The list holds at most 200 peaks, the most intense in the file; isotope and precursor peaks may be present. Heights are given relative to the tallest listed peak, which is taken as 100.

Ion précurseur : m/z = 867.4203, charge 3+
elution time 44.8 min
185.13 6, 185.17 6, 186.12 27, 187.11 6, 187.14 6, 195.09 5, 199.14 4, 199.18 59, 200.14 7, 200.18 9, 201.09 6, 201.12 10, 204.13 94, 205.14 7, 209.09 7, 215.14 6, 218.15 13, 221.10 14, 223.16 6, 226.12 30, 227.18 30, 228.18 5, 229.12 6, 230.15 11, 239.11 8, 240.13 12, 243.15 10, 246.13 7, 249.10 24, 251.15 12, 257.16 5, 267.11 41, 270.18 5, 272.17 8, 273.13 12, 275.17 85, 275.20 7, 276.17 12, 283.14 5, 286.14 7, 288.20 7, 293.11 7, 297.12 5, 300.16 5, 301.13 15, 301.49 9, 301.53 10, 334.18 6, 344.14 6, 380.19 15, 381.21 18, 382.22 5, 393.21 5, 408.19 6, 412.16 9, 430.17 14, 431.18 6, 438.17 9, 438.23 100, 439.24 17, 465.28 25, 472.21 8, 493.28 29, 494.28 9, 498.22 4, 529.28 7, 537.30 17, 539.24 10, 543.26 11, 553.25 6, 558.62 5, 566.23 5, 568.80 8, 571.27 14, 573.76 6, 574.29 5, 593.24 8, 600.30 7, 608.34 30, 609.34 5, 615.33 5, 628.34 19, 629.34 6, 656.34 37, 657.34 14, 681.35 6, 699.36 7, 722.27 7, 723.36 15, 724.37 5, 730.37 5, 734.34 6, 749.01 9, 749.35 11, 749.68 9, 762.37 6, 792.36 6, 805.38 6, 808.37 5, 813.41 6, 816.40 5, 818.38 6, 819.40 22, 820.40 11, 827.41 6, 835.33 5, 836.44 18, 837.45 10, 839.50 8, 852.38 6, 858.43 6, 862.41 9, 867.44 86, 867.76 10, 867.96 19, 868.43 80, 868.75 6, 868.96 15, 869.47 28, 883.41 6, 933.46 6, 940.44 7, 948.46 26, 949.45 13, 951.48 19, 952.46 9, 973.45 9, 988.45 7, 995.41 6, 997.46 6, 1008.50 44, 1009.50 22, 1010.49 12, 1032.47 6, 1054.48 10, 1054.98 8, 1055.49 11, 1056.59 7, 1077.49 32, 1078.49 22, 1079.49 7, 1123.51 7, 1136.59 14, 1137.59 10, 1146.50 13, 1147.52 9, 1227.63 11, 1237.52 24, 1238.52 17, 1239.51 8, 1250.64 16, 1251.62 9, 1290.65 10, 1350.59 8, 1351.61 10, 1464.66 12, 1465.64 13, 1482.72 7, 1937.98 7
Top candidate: unassigned

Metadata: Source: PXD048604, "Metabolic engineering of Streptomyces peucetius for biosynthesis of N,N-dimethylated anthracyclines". Sample origin: Streptomyces peucetius subsp. caesius. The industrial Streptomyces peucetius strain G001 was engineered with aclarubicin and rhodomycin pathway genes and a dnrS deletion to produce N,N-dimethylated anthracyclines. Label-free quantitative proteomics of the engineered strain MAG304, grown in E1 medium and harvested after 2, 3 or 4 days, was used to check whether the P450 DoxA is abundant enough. Digestion enzyme: trypsin. The instrument in this experiment was Q Exactive HF; ions were fragmented by HCD.